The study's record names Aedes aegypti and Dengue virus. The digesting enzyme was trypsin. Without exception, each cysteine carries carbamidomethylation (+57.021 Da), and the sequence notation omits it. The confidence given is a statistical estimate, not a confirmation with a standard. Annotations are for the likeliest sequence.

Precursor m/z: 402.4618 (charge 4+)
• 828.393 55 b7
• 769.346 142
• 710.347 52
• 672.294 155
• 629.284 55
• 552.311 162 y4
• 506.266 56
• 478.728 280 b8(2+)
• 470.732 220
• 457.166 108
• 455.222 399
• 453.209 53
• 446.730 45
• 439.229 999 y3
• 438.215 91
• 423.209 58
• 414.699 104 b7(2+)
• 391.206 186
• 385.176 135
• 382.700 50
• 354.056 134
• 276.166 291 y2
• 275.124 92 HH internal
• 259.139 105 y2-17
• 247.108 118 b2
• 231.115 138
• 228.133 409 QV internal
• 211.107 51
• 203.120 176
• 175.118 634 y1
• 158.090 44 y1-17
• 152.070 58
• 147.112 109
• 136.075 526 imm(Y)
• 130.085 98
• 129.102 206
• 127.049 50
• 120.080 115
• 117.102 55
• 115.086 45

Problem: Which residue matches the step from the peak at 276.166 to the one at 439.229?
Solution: Observed difference: 163.063. Matching residue: tyrosine (Y). Residue mass: 163.063.

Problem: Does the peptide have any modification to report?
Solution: Yes (oxidation on M1).

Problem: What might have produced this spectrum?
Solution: M(+15.99)VVHHHAQVIYTR, probable, 95%